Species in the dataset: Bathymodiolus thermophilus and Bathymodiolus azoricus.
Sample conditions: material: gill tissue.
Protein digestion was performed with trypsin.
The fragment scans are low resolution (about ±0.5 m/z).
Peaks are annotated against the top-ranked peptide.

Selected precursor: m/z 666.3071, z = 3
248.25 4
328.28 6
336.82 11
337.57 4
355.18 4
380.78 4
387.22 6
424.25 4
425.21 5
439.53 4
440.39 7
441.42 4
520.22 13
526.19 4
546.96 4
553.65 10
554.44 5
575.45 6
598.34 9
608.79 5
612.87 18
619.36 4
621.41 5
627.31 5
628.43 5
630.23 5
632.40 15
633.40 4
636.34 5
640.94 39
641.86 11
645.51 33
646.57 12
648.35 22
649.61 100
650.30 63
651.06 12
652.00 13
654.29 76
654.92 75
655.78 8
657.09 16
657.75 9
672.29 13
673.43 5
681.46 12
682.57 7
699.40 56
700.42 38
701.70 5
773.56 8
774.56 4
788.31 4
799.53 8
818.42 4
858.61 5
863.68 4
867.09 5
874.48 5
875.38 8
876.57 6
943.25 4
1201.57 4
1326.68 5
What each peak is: 248.25: y2 | 336.82: y6(2+) | 387.22: y7(2+) | 553.65: b10-H2O(2+) or b10-NH3(2+) | 575.45: y5 | 598.34: b5 | 612.87: b11(2+) | 640.94: y12-H2O(2+) | 649.61: y12(2+) | 654.29: b12-H2O(2+) or y6-H2O | 672.29: y6 | 673.43: y6+i | 681.46: b6-H2O | 699.40: b6 | 773.56: y7 | 774.56: y7+i | 799.53: y15(2+) | 874.48: y8 | 1201.57: y11
Sequences that fit:
  NREPTTPPDDTTPPDDTK: 99%
Modified residues: none
Calculated monoisotopic mass: 1995.9021 Da
Precursor error: -1.3 ppm
Share of listed intensity explained: 45%
Cleavages seen: 9 of 17
Residues whose order the peaks leave open: N1-E3, P4-T5, P8-D10, P14-D16, T17-K18